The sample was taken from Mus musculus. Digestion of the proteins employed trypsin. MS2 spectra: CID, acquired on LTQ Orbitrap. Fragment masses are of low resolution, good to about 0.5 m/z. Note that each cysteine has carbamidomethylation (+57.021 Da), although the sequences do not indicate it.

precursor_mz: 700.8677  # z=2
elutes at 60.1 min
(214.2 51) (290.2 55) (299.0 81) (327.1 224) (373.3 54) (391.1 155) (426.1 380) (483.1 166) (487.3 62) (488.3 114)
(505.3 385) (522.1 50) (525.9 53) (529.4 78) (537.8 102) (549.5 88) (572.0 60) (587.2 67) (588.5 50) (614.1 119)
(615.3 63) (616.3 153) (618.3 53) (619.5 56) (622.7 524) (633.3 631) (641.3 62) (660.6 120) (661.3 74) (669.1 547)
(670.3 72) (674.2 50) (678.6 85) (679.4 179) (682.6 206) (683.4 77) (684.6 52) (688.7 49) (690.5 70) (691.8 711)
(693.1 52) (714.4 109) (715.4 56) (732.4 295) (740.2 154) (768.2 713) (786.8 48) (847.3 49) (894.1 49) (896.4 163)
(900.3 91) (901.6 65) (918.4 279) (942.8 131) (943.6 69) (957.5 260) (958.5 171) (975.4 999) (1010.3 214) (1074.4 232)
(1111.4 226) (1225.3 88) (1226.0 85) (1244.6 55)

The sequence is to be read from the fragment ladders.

The precursor at m/z 700.8677, charge 2+, has a neutral mass of 1399.721 Da.

With water plus a proton (19.018) as the starting point, the y ladder from the C-terminus reads:
y2 290.2: +271.2 = perhaps D + R (order unknown)
y3 391.1: +100.9 = T
y4 505.3: +114.2 = N
y5 633.3: +128.0 = K/Q
y6 732.4: +99.1 = V
y7 918.4: +186.0 = W
y8 975.4: +57.0 = G
y9 1074.4: +99.0 = V
y11 1244.6: +170.2 = perhaps A + V, or G + L/I (order unknown)
Last y -> MH+ (whole peptide): 156.1 = perhaps R, or G + V (order unknown)

b ions, from the N-terminus, starting at a proton (1.007):
b2 214.2: +213.2 = perhaps G + R, or N + V (order unknown)
b3 327.1: +112.9 = L/I
b4 426.1: +99.0 = V
b5 483.1: +57.0 = G
b6 669.1: +186.0 = W
b7 768.2: +99.1 = V
b8 896.4: +128.2 = K/Q
b9 1010.3: +113.9 = N
b10 1111.4: +101.1 = T
Last b ion to MH+ minus water: 271.3 = perhaps D + R (order unknown)

Joining the ladders at b 214.2 and y 1244.6: 57.1 = G

These singly charged ions give only part of the sequence: (156.1 Da)GLVGWV(K/Q)NT(271.2 Da). Each L may be isoleucine.

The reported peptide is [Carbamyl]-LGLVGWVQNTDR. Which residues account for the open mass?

Gap 156.1 -> [Carbamyl]-L (156.090)
Gap 271.2 -> DR (271.128)
The whole peptide comes to 1399.721 Da, against 1399.721 measured.

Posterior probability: 0.90
Fragment assignments:
y2: 290.2
y3: 391.1
y4: 505.3
y5: 633.3
y6: 732.4
y7: 918.4
y8: 975.4
y8++: 488.3
y9: 1074.4
y9++: 537.8
y11: 1244.6
y11++: 622.7
b2: 214.2
b3: 327.1
b4: 426.1
b5: 483.1
b6: 669.1
b7: 768.2
b8: 896.4
b9: 1010.3
b10: 1111.4
y7-H2O: 900.3
a3: 299.0
a6: 641.3
p-H2O++: 691.8
b6 isotope: 670.3